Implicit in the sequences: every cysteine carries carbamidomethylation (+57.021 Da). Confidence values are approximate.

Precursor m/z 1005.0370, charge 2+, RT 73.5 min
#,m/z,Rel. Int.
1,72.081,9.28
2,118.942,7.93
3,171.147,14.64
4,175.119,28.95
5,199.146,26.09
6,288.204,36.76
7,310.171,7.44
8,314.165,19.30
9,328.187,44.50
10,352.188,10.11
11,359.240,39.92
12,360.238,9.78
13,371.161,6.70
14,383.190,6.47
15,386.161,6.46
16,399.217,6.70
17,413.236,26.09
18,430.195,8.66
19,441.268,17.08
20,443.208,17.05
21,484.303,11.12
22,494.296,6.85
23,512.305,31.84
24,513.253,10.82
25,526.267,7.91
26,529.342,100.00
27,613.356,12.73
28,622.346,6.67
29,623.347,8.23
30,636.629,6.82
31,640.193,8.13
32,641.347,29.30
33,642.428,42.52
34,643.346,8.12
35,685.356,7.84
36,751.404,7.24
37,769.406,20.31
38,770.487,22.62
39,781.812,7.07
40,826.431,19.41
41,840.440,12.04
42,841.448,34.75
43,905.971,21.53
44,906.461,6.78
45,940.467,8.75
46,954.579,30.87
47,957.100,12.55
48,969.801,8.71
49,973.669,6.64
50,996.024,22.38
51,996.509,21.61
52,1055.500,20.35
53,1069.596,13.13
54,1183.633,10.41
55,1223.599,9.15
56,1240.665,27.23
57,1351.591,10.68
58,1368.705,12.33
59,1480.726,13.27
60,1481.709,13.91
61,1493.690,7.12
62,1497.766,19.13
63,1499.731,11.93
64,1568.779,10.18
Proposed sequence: VVELAEQGNDPSQIGLALR
Probability correct: 99%
Runners-up: none found
PTMs: none
Theoretical neutral mass: 2008.0589 Da
Explained intensity: 75%
Bonds covered: 15 of 18
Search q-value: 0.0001
Source protein: Small ribosomal subunit protein uS15 (rps15P, I3R3R6)
Location: 37-55
Residues the ladder does not order: P11-S12, G15-L16
Interpreted peaks:
| m/z | ion |
|---|---|
| 72.081 | imm V |
| 171.147 | a_2 |
| 175.119 | y_1 |
| 199.146 | b_2 |
| 288.204 | y_2 |
| 310.171 | b_3-H2O |
| 328.187 | b_3 |
| 359.240 | y_3 |
| 413.236 | internal VELA |
| 441.268 | b_4 |
| 494.296 | b_5-H2O |
| 512.305 | b_5 |
| 529.342 | y_5 |
| 613.356 | a_6 |
| 623.347 | b_6-H2O |
| 641.347 | b_6 |
| 642.428 | y_6 |
| 751.404 | b_7-H2O |
| 769.406 | b_7 |
| 770.487 | y_7 |
| 826.431 | b_8 |
| 841.448 | y_16^2+ |
| 905.971 | y_17^2+ |
| 940.467 | b_9 |
| 954.579 | y_9 |
| 996.024 | prec-H2O^2+ |
| 996.509 | prec-NH3^2+ |
| 1055.500 | b_10 |
| 1069.596 | y_10 |
| 1183.633 | y_11 |
| 1240.665 | y_12 |
| 1368.705 | y_13 |
| 1480.726 | b_14 |
| 1497.766 | y_14 |
| 1568.779 | y_15 |

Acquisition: The sample is from Haloferax mediterranei ATCC 33500. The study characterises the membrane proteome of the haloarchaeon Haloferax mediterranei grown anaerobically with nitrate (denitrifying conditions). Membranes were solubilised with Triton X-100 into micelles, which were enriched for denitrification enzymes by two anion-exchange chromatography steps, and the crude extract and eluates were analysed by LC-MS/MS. Digestion was done with trypsin. Fragmentation type: CID.